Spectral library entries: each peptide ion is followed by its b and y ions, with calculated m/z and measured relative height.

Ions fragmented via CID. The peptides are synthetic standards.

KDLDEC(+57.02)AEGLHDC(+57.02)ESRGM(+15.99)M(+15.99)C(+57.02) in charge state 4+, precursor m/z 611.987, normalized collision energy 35
179.048=61 y1
326.084=61 y2
357.213=61 b3
381.160=61 b6^2+
387.141=30 y6^2+
416.679=30 b7^2+
472.240=91 b4
473.119=61 y3
481.200=91 b8^2+
495.518=30 y12^3+
509.711=61 b9^2+
530.141=61 y4
531.677=121 y8^2+
538.532=30 y13^3+
558.224=61 b14^3+
562.211=91 y14^3+
587.235=91 b15^3+
601.283=91 b5
639.268=272 b16^3+
658.276=121 b17^3+
686.242=61 y5
692.296=61 b12^2+
707.287=999 b18^3+
714.262=61 y11^2+
742.773=424 y12^2+
756.299=61 b19^3+
761.313=121 b6
772.311=30 b13^2+
773.274=151 y6
807.294=454 y13^2+
832.351=91 b7
836.833=91 b14^2+
842.813=424 y14^2+
922.828=61 y15^2+
1044.863=61 y17^2+

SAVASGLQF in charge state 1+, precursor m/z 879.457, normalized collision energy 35
258.145=30 b3
294.145=60 y2
329.182=50 b4
407.229=30 y3
416.214=50 b5
464.250=50 y4
473.235=120 b6
551.282=270 y5
586.320=799 b7
622.320=390 y6
714.378=999 b8
721.388=170 y7

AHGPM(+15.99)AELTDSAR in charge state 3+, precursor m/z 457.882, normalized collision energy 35
175.119=30 y1
209.103=60 b2
246.156=30 y2
255.610=20 b5^2+
266.125=20 b3
275.135=130 y5^2+
291.129=20 b6^2+
331.677=140 y6^2+
333.188=130 y3
355.650=340 b7^2+
396.198=490 y7^2+
412.192=999 b8^2+
431.717=70 y8^2+
448.215=559 y4
462.716=20 b9^2+
510.213=60 b5
520.229=120 b10^2+
549.263=639 y5
553.761=10 y10^2+
563.745=60 b11^2+
581.250=50 b6
582.272=40 y11^2+
599.264=20 b12^2+
650.801=20 y12^2+
662.347=240 y6
710.293=150 b7
823.377=60 b8
862.427=10 y8

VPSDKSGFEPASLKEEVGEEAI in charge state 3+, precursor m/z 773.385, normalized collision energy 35
332.182=27 y3
474.227=68 b9^2+
518.246=68 y5
558.272=82 b11^2+
601.788=68 b12^2+
614.314=14 b6
617.314=55 y6
658.330=123 b13^2+
686.354=110 y13^2+
722.378=123 b14^2+
746.357=27 y7
750.875=41 y14^2+
786.899=41 b15^2+
818.404=27 b8
851.420=137 b16^2+
875.399=41 y8
900.954=999 b17^2+
929.465=110 b18^2+
947.447=110 b9
960.483=27 y18^2+
993.986=588 b19^2+
1003.494=55 y9
1044.500=110 b10
1058.508=944 b20^2+
1061.513=68 y20^2+
1094.026=725 b21^2+
1110.039=27 y21^2+
1116.578=27 y10
1203.610=27 y11

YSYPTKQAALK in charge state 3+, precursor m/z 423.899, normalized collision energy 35
147.113=30 y1
251.103=160 b2
260.197=20 y2
265.668=10 y5^2+
329.716=20 y6^2+
331.234=40 y3
370.684=20 b6^2+
380.240=50 y7^2+
402.271=80 y4
414.166=10 b3
428.766=180 y8^2+
470.232=10 b8^2+
510.298=999 y9^2+
511.219=450 b4
530.330=70 y5
553.814=879 y10^2+
658.425=30 y6
740.361=10 b6
759.472=20 y7
856.525=20 y8